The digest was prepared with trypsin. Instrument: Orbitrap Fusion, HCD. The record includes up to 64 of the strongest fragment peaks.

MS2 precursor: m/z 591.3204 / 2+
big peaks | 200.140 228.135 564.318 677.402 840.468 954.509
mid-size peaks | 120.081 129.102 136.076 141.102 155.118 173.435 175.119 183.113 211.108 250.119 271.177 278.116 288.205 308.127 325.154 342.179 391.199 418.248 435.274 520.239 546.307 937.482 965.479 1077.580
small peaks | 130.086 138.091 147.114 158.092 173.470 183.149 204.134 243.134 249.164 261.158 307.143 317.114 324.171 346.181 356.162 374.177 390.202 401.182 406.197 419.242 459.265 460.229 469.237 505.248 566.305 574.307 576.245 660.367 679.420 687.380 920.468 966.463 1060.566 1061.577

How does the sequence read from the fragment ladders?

Precursor: m/z 591.3204; charge: 2+; neutral mass: 1180.626 Da.

The y series is read from the C-terminus and starts from water plus a proton (19.018):
y1 175.119: +156.101 = R
y2 288.205: +113.086 = L/I
y3 435.274: +147.069 = F
y4 564.318: +129.044 = E
y5 677.402: +113.084 = L/I
y6 840.468: +163.066 = Y
y7 954.509: +114.041 = N
Going from the last y ion to the whole peptide (MH+): 227.12 = possibly A + R, or L/I + N, or Q + V

b ions in order from the N-terminus, measured from a proton (1.007):
b2 228.135: +227.128 = possibly A + R, or L/I + N, or Q + V
b3 342.179: +114.044 = N
b4 505.248: +163.069 = Y

These steps get as far as <gap 227.128>NYLEFLR, leaving the gaps open. L = Leu or Ile.

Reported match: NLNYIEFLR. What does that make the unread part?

227.128 = NL (calculated 227.127)
Calculated mass 1180.624 Da; observed 1180.626 Da.

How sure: 99%
Ion assignments: 175.119 = y(1)+, 288.205 = y(2)+, 435.274 = y(3)+, 564.318 = y(4)+, 677.402 = y(5)+, 840.468 = y(6)+, 954.509 = y(7)+, 228.135 = b(2)+, 342.179 = b(3)+, 505.248 = b(4)+, 158.092 = y(1)-NH3+, 271.177 = y(2)-NH3+, 418.248 = y(3)-NH3+, 546.307 = y(4)-H2O+, 937.482 = y(7)-NH3+, 211.108 = b(2)-NH3+, 324.171 = b(3)-H2O+, 325.154 = b(3)-NH3+, 200.140 = a(2)+, 243.134 = IE internal, 250.119 = NY-CO internal, 278.116 = NY internal, 390.202 = IEF internal, 391.199 = LNY internal, 406.197 = YIE internal, 120.081 = Imm-F, 136.076 = Imm-Y